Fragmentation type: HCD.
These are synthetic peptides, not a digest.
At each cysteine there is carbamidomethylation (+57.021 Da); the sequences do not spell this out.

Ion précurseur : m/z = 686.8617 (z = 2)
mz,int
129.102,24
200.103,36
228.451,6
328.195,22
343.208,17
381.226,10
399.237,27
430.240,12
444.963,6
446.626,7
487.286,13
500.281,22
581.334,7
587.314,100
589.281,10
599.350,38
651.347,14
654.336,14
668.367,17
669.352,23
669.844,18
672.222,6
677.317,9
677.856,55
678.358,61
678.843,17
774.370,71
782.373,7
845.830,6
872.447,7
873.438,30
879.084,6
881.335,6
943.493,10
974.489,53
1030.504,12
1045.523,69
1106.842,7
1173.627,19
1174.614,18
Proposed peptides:
  AQKATVSGEASPAR [99%]
Chemical formula: C56H97N19O21
Bonds covered: 9 of 13
Observed mass: 1371.709 Da
Residues whose order the peaks leave open: S7-E9, P12-R14
Fragment assignments:
587.314 → y12^2
774.370 → y8
1045.523 → y11
678.358 → p-NH3^2
677.856 → p-H2O^2
974.489 → y10
599.350 → b6
200.103 → b2
873.438 → y9
399.237 → b4
669.352 → b7-NH3
328.195 → b3
500.281 → b5
1173.627 → y12
668.367 → b7-H2O
343.208 → y3
651.347 → y13^2
1030.504 → b11
430.240 → y4
381.226 → b4-H2O
943.493 → b10
872.447 → b9
581.334 → b6-H2O